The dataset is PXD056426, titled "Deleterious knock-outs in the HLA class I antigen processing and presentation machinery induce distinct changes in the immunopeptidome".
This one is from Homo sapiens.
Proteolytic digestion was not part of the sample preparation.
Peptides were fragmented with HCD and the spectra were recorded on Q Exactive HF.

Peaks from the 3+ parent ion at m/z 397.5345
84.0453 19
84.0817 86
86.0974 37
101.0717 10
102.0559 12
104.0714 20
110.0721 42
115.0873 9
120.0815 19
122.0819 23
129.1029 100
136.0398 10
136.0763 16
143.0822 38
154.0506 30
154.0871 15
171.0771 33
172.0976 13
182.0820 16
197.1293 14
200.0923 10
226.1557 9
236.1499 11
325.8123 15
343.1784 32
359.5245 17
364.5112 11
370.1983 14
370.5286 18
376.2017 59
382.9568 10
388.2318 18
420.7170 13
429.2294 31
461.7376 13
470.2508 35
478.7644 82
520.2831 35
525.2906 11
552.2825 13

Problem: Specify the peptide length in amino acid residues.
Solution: 9 residues in total.

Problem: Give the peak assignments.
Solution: 388.2318 (y3 +NRV) | 525.2906 (y4 +H) | 478.7644 (y7++ +QRF) | 552.2825 (y8++ +M[+15.9949]) | 470.2508 (y7-NH3++) | 520.2831 (y8-CH4SO++) | 171.0771 (b2-CH4SO) | 376.2017 (p-CH4SO+++) | 84.0453 (imm. Q-NH3) | 101.0717 (imm. Q) | 110.0721 (imm. H) | 120.0815 (imm. F)

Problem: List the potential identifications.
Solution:
- SM[+15.9949]QRFHNRV	0.99

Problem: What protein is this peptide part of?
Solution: Pre-mRNA-processing-splicing factor 8 (PRPF8, Q6P2Q9), residues 1236 to 1244.

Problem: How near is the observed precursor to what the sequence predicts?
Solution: The m/z calculates to 397.5331, so the error is +3.5 ppm.